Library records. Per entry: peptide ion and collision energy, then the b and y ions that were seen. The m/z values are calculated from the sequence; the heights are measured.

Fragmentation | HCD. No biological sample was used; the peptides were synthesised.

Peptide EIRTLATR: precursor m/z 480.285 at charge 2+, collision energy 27
[175.12:11] <y1>, [347.20:4] <y3>, [359.22:2] <y6^2>, [399.24:2] <b3>, [415.76:100] <y7^2>
[460.29:5] <y4>, [561.34:9] <y5>, [684.40:3] <b6>, [717.44:1] <y6>, [785.45:9] <b7>

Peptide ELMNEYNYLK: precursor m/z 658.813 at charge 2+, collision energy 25
[147.11:29] <y1>, [243.13:65] <b2>, [260.20:20] <y2>, [374.17:7] <b3>, [423.26:18] <y3>
[472.23:7] <y7^2>, [488.22:3] <b4>, [537.30:31] <y4>, [537.75:31] <y8^2>, [594.29:6] <y9^2>
[617.26:4] <b5>, [700.37:65] <y5>, [780.32:2] <b6>, [829.41:45] <y6>, [894.37:1] <b7>
[943.45:100] <y7>, [1074.49:79] <y8>, [1170.51:1] <b9>, [1187.58:1] <y9>

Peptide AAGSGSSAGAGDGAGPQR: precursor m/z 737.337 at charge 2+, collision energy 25
[143.08:5] <b2>, [175.12:7] <y1>, [200.10:5] <b3>, [287.14:12] <b4>, [303.18:2] <y2>
[344.16:10] <b5>, [400.23:13] <y3>, [431.19:12] <b6>, [457.25:34] <y4>, [518.22:10] <b7>
[528.29:6] <y5>, [585.31:25] <y6>, [589.26:21] <b8>, [594.27:8] <y14^2>, [637.79:15] <y15^2>
[646.28:6] <b9>, [666.30:59] <y16^2>, [700.34:10] <y7>, [701.82:10] <y17^2>, [717.32:18] <b10>
[757.36:60] <y8>, [828.40:23] <y9>, [885.42:100] <y10>, [889.36:11] <b12>, [956.45:46] <y11>
[1017.42:9] <b14>, [1043.49:38] <y12>, [1074.44:5] <b15>, [1130.52:14] <y13>, [1187.54:17] <y14>
[1331.59:4] <y16>

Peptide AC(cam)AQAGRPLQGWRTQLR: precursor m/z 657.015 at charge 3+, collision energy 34
[175.12:100] <y1>, [232.08:66] <b2>, [303.11:30] <b3>, [416.26:9] <y3>, [517.31:20] <y4>
[627.86:37] <y10^2>, [715.33:12] <b7>, [734.42:8] <y12^2>, [769.94:10] <y13^2>, [777.39:10] <b14^2>
[841.42:16] <b15^2>, [869.48:13] <y15^2>, [897.96:13] <b16^2>, [1110.55:8] <b11>

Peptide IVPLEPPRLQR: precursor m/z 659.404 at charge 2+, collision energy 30
[175.12:8] <y1>, [213.16:3] <b2>, [310.21:1] <b3>, [383.74:31] <y6^2>, [448.26:1] <y7^2>
[552.34:1] <b5>, [553.33:100] <y9^2>, [602.86:7] <y10^2>, [669.42:1] <y5>, [766.47:10] <y6>
[895.51:1] <y7>, [1008.59:1] <y8>, [1105.65:10] <y9>, [1143.69:3] <b10>

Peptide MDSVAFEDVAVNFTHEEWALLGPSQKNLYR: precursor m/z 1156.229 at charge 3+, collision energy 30
[175.12:19] <y1>, [247.07:35] <b2>, [334.11:71] <b3>, [338.18:7] <y2>, [433.18:19] <b4>
[451.27:3] <y3>, [503.28:13] <y8^2>, [504.21:29] <b5>, [531.79:25] <y9^2>, [565.31:11] <y4>
[588.33:10] <y10^2>, [644.87:11] <y11^2>, [651.28:13] <b6>, [680.39:5] <y12^2>, [693.40:6] <y5>
[773.43:3] <y13^2>, [780.32:8] <b7>, [821.46:4] <y6>, [895.35:16] <b8>, [902.47:5] <y15^2>
[971.00:9] <y16^2>, [994.42:8] <b9>, [1005.55:44] <y8>, [1021.53:8] <y17^2>, [1062.57:100] <y9>
[1065.46:7] <b10>, [1095.06:9] <y18^2>, [1146.52:4] <b20^2>, [1152.08:32] <y19^2>, [1164.52:4] <b11>
[1175.65:32] <y10>, [1201.62:34] <y20^2>, [1237.13:55] <y21^2>, [1286.67:23] <y22^2>, [1288.74:19] <y11>
[1344.18:27] <y23^2>, [1359.77:12] <y12>, [1408.70:33] <y24^2>, [1482.24:33] <y25^2>, [1517.76:28] <y26^2>
[1545.85:9] <y13>, [1674.90:5] <y14>, [1941.00:3] <y16>